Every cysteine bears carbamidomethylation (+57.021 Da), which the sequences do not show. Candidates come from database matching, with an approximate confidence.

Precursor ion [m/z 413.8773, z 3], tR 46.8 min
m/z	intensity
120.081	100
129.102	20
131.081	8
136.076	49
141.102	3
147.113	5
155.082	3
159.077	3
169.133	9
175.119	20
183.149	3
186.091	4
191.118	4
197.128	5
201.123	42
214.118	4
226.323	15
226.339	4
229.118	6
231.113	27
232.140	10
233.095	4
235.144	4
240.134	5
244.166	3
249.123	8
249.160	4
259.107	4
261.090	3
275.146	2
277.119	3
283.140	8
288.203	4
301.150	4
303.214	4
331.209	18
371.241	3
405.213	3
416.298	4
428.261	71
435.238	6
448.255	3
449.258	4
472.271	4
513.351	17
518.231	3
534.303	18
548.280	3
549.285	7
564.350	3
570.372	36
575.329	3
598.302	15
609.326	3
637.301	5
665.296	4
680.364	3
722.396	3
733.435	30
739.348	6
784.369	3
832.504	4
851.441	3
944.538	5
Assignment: MEKEFFPVGR
Probability correct: 99%
Other contenders: none
Mods: none
Elemental formula: C57H86N14O15S
Bond coverage: 8 of 9
Order not fixed by the main ion series: M1-E2
Labelled peaks: y(1) 175.119, y(2) 232.140, y(3) 331.209, y(4) 428.261, y(5) 575.329, y(6) 722.396, y(7) 851.441, b(2) 261.090, b(4) 518.231, b(5) 665.296, b(3)-H2O++ 186.091, a(2) 233.095, a(5) 637.301, int(KEF) 405.213, F immonium 120.081
Likely interfering peptide: EFEVYGPIKR (3+), giving b(2) 277.119, y(2) 303.214, y(3) 416.298, y(4) 513.351, y(5) 570.372, y(6) 733.435, y(7) 832.504

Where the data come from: Organism: Rattus norvegicus. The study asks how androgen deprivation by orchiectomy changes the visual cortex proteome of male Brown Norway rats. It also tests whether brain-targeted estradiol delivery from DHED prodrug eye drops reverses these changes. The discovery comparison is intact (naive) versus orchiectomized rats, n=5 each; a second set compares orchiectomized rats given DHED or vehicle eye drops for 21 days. Recorded for this sample: strain: Brown Norway; material: visual cortex. The proteins were cleaved with trypsin. MS/MS acquired on Orbitrap Exploris 480.